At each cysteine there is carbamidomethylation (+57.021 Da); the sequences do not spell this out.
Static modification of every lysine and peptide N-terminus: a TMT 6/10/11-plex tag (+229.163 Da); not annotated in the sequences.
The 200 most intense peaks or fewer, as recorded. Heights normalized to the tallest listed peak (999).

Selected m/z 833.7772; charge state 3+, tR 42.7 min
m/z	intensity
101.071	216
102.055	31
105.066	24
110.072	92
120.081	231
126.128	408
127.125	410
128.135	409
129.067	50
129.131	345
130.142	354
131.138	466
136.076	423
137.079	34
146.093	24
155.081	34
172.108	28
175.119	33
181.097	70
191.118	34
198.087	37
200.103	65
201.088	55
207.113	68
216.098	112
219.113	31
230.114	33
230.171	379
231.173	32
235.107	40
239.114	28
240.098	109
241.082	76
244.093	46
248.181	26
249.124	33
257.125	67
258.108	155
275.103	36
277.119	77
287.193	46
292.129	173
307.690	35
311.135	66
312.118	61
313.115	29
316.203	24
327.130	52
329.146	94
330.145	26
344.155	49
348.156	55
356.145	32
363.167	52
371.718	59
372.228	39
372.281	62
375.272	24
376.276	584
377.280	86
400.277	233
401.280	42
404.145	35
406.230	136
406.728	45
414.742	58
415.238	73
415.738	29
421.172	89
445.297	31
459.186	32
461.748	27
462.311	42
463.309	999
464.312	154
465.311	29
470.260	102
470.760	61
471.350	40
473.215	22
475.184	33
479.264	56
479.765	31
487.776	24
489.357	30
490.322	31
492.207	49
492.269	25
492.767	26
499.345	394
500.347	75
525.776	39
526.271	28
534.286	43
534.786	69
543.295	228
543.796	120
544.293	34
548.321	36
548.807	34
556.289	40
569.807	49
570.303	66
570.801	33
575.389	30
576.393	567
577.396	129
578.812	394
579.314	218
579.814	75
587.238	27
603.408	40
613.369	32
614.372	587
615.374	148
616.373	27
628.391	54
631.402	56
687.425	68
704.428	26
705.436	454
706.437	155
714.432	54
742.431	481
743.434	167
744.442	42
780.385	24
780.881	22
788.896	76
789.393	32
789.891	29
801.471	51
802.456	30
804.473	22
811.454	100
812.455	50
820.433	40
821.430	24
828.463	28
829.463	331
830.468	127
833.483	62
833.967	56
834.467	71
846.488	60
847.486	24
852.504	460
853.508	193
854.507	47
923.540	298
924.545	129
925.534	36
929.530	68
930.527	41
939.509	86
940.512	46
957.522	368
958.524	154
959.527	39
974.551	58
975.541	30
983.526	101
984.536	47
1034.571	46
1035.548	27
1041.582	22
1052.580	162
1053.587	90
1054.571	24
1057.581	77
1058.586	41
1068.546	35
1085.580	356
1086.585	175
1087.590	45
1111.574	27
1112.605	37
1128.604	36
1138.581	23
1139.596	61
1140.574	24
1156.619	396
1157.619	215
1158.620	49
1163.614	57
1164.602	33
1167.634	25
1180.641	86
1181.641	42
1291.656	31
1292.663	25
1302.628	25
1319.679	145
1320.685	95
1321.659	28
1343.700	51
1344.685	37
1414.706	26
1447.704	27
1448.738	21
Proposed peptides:
- GIVDQSQQAYQEAFEISK | 99%
Precursor error: +1.6 ppm | Explained intensity: 77% | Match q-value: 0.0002 | Species: Homo sapiens | Neutral mass: 2498.310 Da
Assignments:
376.276: y1+
463.309: y2+
576.393: y3+
705.436: y4+
852.504: y5+
923.540: y6+
1052.580: y7+
1180.641: y8+
1343.700: y9+
287.193: b1+
400.277: b2+
499.345: b3+
614.372: b4+
742.431: b5+
829.463: b6+
957.522: b7+
1085.580: b8+
1156.619: b9+
1319.679: b10+
445.297: y2-H2O+
687.425: y4-H2O+
1034.571: y7-H2O+
1035.548: y7-NH3+
1163.614: y8-NH3+
811.454: b6-H2O+
939.509: b7-H2O+
1068.546: b8-NH3+
1139.596: b9-NH3+
372.281: a2+
471.350: a3+
714.432: a5+
801.471: a6+
929.530: a7+
1057.581: a8+
172.108: internal QA-CO
191.118: internal AF-CO
198.087: internal QS-H2O
200.103: internal QA
201.088: internal EA
207.113: internal AY-CO
216.098: internal QS
219.113: internal AF
230.114: internal QE-CO
235.107: internal AY
240.098: internal QE-H2O
244.093: internal DQ
249.124: internal FE-CO
257.125: internal QQ
258.108: internal QE
277.119: internal FE
292.129: internal YQ
311.135: internal QEA-H2O
329.146: internal QEA
330.145: internal EAF-H2O
344.155: internal QSQ
348.156: internal EAF
363.167: internal QAY
421.172: internal YQE
459.186: internal DQSQ
492.207: internal AYQE
101.071: Q immonium
102.055: E immonium
120.081: F immonium
136.076: Y immonium
230.171: intact tag
126.128: reporter ion
127.125: reporter ion
128.135: reporter ion
129.131: reporter ion
130.142: reporter ion
131.138: reporter ion
137.079: Y immonium M+1
231.173: intact tag M+1
377.280: y1+ M+1
401.280: b2+ M+1
464.312: y2+ M+1
465.311: y2+ M+2
500.347: b3+ M+1
577.396: y3+ M+1
615.374: b4+ M+1
616.373: b4+ M+2
706.437: y4+ M+1
743.434: b5+ M+1
744.442: b5+ M+2
812.455: b6-H2O+ M+1
830.468: b6+ M+1
853.508: y5+ M+1
854.507: y5+ M+2
924.545: y6+ M+1
930.527: a7+ M+1
940.512: b7-H2O+ M+1
958.524: b7+ M+1
959.527: b7+ M+2
1053.587: y7+ M+1
1058.586: a8+ M+1
1086.585: b8+ M+1
1087.590: b8+ M+2
1157.619: b9+ M+1
1158.620: b9+ M+2
1181.641: y8+ M+1
1320.685: b10+ M+1

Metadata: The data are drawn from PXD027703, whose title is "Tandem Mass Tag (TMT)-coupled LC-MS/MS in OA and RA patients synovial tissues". The sample under study is from Homo sapiens. Experimental condition: run type: fraction series; material: synovial tissue; mixed groups: rheumatoid arthritis pools and osteoarthritis pools; extract: high pH reversed-phase peptide fraction. The digestion used trypsin. Instrument: Q Exactive (fragmentation by HCD).